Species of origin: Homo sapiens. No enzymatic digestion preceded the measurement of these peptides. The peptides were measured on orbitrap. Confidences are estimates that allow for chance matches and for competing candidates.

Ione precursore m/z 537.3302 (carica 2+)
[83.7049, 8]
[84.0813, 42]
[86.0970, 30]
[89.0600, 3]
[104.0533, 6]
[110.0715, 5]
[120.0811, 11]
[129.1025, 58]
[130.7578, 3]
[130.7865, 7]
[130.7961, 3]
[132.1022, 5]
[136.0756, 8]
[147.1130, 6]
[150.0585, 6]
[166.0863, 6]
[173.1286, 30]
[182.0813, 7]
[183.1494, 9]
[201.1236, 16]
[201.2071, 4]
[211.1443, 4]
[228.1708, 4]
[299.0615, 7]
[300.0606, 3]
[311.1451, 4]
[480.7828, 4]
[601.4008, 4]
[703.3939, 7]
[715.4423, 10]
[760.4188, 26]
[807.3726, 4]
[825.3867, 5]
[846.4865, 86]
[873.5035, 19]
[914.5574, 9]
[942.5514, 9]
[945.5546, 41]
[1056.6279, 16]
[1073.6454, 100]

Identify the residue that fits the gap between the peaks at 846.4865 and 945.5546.
The gap is 99.0681, which matches valine (V), residue mass 99.0684.

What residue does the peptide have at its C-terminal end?
L/I, leucine or isoleucine.

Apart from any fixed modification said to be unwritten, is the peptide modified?
No.

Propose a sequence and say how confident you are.
KVMNIRTVL
Confidence: fairly confident, 90%
Also possible: KVMVITRNL (doubtful, 10%)
The evidence is split between these peptides.

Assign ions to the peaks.
ion	m/z
y1	132.10
y5	601.40
y6	715.44
y7	846.49
y8	945.55
b2	228.17
b8	942.55
b2-NH3	211.14
a8	914.56
precursor	1073.65
immonium K-NH3	84.08
immonium L/I	86.10
immonium M	104.05

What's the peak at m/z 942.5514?
That's b8 at m/z 942.5514, in other words the first 8 residues (KVMNIRTV), charge 1+.

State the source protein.
Mannosyl-oligosaccharide 1,2-alpha-mannosidase IA (MAN1A1, P33908), residues 372 to 380.

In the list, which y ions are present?
y1, y5, y6, y7 and y8.